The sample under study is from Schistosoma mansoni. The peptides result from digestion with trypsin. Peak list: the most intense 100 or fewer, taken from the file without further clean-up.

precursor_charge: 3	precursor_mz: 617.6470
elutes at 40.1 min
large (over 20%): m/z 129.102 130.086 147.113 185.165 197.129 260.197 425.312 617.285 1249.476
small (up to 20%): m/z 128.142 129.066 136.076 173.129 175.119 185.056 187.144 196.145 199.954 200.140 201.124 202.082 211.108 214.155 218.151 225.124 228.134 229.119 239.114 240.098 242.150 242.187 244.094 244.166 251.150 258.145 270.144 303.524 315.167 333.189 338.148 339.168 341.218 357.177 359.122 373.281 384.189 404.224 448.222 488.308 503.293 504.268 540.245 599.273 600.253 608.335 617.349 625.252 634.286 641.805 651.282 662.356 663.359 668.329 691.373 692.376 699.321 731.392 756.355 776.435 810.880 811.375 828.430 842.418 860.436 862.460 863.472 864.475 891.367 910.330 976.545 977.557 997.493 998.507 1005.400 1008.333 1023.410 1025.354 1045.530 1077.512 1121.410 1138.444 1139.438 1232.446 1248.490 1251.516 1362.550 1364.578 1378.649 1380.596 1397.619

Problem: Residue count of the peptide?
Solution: Its length is 16 residues.

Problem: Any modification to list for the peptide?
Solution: The answer is no.

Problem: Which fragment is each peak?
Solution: 147.113 -> y1, 260.197 -> y2, 373.281 -> y3, 187.144 -> y3^2+, 488.308 -> y4, 731.392 -> y6, 860.436 -> y7, 997.493 -> y8, 641.805 -> y11^2+, 1397.619 -> y12, 699.321 -> y12^2+, 341.218 -> b3, 129.102 -> y1-H2O, 130.086 -> y1-NH3, 242.187 -> y2-H2O, 842.418 -> y7-H2O, 1380.596 -> y12-NH3, 810.880 -> y14-H2O^2+, 811.375 -> y14-NH3^2+, 608.335 -> b6-H2O, 185.165 -> a2, 357.177 -> QID internal, 359.122 -> NED internal

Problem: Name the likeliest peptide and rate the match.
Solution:
1. LVQIDGNNHENEDILK: 0.98

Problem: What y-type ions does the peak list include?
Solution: y1, y2, y3, y4, y6, y7, y8, y11 and y12.

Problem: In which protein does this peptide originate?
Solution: Metallophos domain-containing protein (G4VFG2), residues 292 to 307.

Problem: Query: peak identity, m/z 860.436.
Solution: m/z 860.436 is y7: the last 7 residues (ENEDILK), charge 1+.